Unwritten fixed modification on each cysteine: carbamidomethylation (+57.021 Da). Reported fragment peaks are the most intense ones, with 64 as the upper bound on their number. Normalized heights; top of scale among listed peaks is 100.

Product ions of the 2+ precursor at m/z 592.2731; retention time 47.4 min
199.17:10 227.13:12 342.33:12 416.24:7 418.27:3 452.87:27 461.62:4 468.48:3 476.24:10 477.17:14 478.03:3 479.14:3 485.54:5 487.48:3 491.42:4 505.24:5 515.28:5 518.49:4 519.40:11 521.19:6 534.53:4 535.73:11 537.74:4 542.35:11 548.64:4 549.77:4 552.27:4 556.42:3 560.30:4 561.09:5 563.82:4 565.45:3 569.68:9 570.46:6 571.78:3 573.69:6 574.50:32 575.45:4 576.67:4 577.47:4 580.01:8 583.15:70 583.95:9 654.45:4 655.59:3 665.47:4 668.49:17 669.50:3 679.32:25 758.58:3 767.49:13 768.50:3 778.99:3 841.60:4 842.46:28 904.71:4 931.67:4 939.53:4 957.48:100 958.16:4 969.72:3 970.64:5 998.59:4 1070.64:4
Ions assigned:
418.27,y3 +ENR
519.40,y4 +T
679.32,y5 +C
842.46,y6 +Y
957.48,y7 +D
1070.64,y8 +I
535.73,y8(2+)
227.13,b2 +II
342.33,b3 +D
665.47,b5 +YC
939.53,y7-18
199.17,a2
583.15,precursor-18(2+)
Interpretation: IIDYCTENR, 0.99
Modifications: only the fixed ones
Calculated mass: 1182.5339 Da
Precursor error: -1.9 ppm
Explained intensity: 48%
Protein match: Acetyl-coenzyme A carboxylase carboxyl transferase subunit beta (accD, A6QHN5)
Location: 148-156
Taxon: Staphylococcus aureus
Measured neutral mass: 1182.532 Da
Residues whose order the peaks leave open: E7-R9

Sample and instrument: This sample is of Staphylococcus aureus subsp. aureus str. Newman origin. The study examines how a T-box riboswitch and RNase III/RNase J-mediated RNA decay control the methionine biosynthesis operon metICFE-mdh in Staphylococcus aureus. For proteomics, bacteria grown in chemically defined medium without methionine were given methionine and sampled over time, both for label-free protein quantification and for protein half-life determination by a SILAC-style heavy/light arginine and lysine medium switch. Proteins were proteolysed with trypsin. Fragmentation method: CID. Fragment tolerance: 0.5 m/z.